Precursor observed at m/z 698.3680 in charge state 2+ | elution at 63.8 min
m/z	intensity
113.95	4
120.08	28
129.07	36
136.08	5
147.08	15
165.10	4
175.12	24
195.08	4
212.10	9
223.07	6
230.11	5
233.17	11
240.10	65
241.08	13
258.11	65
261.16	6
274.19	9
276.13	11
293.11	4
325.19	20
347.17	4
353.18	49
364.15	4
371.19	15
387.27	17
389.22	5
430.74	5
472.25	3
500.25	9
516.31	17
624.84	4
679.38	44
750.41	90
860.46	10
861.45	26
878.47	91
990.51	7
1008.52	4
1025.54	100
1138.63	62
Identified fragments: 175.12: y1+, 274.19: y2+, 387.27: y3+, 516.31: y4+, 679.38: y5+, 750.41: y6+, 878.47: y7+, 1025.54: y8+, 1138.63: y9+, 258.11: b2+, 371.19: b3+, 860.46: y7-H2O+, 861.45: y7-NH3+, 430.74: y7-H2O++, 1008.52: y8-NH3+, 624.84: y10-H2O++, 240.10: b2-H2O+, 241.08: b2-NH3+, 353.18: b3-H2O+, 500.25: b4-H2O+, 230.11: a2+, 233.17: int(LF-CO), 261.16: int(LF), 276.13: int(FQ), 293.11: int(YE), 347.17: int(FQA), 364.15: int(AYE), 389.22: int(QLF), 120.08: immonium F, 136.08: immonium Y
Call: EQLFQAYEIVR
Confidence: 99%
PTMs: none; Formula: C64H98N16O19; Calculated mass: 1394.7194 Da; Precursor mass error: +1.5 ppm; Bonds covered: 9 of 10; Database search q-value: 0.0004; Residues whose order the peaks leave open: E1-Q2

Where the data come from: Protease: trypsin. Spectra were recorded on Orbitrap Exploris 480 using HCD fragmentation.